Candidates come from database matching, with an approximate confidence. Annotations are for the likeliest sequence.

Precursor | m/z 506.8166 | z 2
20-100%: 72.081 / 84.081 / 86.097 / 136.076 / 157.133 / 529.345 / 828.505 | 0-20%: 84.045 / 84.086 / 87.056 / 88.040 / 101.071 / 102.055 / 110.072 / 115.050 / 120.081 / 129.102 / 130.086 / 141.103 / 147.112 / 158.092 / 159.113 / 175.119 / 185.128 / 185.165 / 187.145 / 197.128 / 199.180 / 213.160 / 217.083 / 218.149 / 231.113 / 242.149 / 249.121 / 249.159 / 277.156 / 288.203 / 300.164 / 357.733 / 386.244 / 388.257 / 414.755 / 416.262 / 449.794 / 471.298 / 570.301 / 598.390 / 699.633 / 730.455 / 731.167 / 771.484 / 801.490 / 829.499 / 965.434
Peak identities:
175.119	y1
288.203	y2
416.262	y3
529.345	y4
771.484	y5
386.244	y5++
828.505	y6
414.755	y6++
471.298	y7++
185.128	b2
242.149	b3
158.092	y1-NH3
157.133	a2
300.164	int GK(gg)
84.045	immonium Q-NH3
86.097	immonium L/I
101.071	immonium Q
Sequences that fit:
#1 AIGK(gg)LQLR, 0.99
PTMs: a diglycine remnant of ubiquitin on K4
Mass error: -0.3 ppm
Bond coverage: 7 of 7
From protein: E3 ubiquitin-protein ligase RNF128 (Rnf128, Q9D304)
Taxon: Mus musculus

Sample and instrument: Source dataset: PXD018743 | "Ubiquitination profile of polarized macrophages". Sample origin: Mus musculus. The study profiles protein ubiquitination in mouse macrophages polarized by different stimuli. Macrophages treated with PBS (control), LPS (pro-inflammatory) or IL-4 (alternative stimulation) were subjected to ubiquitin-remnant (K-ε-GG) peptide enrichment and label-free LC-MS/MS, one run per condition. Experimental condition: material: macrophages; treatment: interleukin-4; extract: K-ε-GG ubiquitin remnant peptide enrichment. Protein cleavage by trypsin. Note that the data were acquired on Q Exactive with HCD fragmentation.